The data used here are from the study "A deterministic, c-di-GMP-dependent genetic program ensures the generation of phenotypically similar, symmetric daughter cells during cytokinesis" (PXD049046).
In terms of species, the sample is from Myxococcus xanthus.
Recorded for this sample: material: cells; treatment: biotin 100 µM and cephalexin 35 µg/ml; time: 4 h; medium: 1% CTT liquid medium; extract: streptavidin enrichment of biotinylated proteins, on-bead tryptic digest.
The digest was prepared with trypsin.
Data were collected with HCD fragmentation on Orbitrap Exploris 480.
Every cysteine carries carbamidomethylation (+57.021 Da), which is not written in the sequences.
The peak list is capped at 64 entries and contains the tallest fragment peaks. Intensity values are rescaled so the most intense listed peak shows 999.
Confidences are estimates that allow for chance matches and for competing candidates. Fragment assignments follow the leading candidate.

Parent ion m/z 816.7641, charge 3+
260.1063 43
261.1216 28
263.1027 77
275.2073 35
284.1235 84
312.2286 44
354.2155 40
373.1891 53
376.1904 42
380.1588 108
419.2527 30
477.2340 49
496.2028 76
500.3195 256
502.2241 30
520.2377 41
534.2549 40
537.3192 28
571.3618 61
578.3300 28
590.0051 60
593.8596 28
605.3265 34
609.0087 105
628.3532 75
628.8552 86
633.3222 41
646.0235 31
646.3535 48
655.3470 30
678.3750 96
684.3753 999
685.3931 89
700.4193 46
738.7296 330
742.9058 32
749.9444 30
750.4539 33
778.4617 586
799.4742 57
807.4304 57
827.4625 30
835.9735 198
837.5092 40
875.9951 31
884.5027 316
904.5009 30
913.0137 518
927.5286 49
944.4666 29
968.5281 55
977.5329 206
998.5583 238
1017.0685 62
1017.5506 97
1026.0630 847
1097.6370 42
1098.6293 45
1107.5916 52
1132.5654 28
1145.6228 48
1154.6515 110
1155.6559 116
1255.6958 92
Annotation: y7 at 837.5092, y7++ at 419.2527, y9++ +HV at 537.3192, y10++ +L at 593.8596, y12++ +NV at 700.4193, y13++ +V at 749.9444, y14++ +G at 778.4617, y15++ +N[Deamidated] at 835.9735, y16++ +P at 884.5027, y17++ +G at 913.0137, y18++ +E at 977.5329, y19++ +P at 1026.0630, y19+++ at 684.3753, y20++ +Y at 1107.5916, y20+++ at 738.7296, y3-NH3 at 354.2155, y15-NH3++ at 827.4625, y16-NH3++ at 875.9951, y17-NH3++ at 904.5009, y18-H2O++ at 968.5281, y19-NH3++ at 1017.5506, b3-H2O at 380.1588, internal YP at 261.1216, internal PEG at 284.1235, internal PEGPN[Deamidated] at 496.2028
First choice: FSYPEGPN[Deamidated]GVNVLHVPVNRPVR
Estimated probability: 99%
Other candidates: nothing close
Modified residues: deamidation on N8
Share of listed intensity explained: 66%
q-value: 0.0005
Protein: cytochrome-c oxidase (coxB, Q1CZF2)
Protein positions: 116-137
Protein's organism: Myxococcus xanthus
Neutral mass: 2447.270 Da
Order not shown by the fragments: F1-S2, N11-V12, H14-V15, P16-R22